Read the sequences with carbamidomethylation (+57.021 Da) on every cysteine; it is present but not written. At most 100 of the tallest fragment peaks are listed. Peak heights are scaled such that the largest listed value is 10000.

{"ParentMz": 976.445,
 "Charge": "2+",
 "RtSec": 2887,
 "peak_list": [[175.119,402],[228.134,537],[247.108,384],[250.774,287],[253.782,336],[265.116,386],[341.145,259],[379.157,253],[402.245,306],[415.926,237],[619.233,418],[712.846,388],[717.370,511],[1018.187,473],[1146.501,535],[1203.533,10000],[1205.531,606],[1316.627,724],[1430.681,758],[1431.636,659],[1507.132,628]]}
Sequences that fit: {"AGETYNIGGENEWENIR": "90%"}
PTMs: none
Monoisotopic mass: 1950.8708 Da
Intensity explained: 80%
Bonds covered: 7 of 16
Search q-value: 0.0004
Order not fixed by the main ion series: A1-Y5, G9-E12, W13-E14, N15-I16
What each peak is: 175.119: y1, 228.134: NI internal, 247.108: TY-H2O internal, 265.116: TY internal, 341.145: b4-H2O, 402.245: y3, 619.233: b6-NH3, 717.370: y5, 1146.501: y9, 1203.533: y10, 1316.627: y11, 1430.681: y12

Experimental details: Experimental condition: organism: Treponema pedis; material: cell pellet. Proteolysis was carried out with trypsin. MS used: Q Exactive.